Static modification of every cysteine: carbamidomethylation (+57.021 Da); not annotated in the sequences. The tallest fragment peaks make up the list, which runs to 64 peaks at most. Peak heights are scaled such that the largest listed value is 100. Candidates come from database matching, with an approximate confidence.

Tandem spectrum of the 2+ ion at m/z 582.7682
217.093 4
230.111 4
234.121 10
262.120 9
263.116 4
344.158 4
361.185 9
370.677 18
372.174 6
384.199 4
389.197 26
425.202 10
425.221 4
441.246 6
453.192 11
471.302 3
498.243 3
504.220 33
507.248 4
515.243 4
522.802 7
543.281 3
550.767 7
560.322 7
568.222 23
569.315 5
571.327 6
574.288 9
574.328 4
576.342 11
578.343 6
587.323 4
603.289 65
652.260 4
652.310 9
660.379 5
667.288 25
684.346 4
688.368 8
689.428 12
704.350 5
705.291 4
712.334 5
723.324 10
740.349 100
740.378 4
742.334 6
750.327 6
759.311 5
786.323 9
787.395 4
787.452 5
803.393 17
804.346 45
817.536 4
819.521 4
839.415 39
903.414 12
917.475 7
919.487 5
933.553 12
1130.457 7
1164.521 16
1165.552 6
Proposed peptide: NFVHVDM(+15.99)MR
Chance of being right: 0.55
Alternative assignments: NFVHVDMM(+15.99)R [0.40]
Neutral mass: 1163.522 Da
Fragment matches for the leading candidate:
234.121 → a2
262.120 → b2
344.158 → b3-17
361.185 → b3
384.199 → int. FVH
389.197 → y3-64
453.192 → y3
498.243 → b4
504.220 → y4-64
550.767 → p-64^2
568.222 → y4
603.289 → y5-64
667.288 → y5
684.346 → a6
712.334 → b6
740.349 → y6-64
804.346 → y6
839.415 → y7-64
903.414 → y7
1164.521 → p

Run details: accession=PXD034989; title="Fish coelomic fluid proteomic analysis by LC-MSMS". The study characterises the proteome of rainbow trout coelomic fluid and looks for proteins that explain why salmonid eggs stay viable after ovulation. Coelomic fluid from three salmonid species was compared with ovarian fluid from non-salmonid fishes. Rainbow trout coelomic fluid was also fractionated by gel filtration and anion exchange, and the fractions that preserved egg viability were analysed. Proteins were subjected to digestion with trypsin. Measurements were performed with timsTOF Pro as the instrument.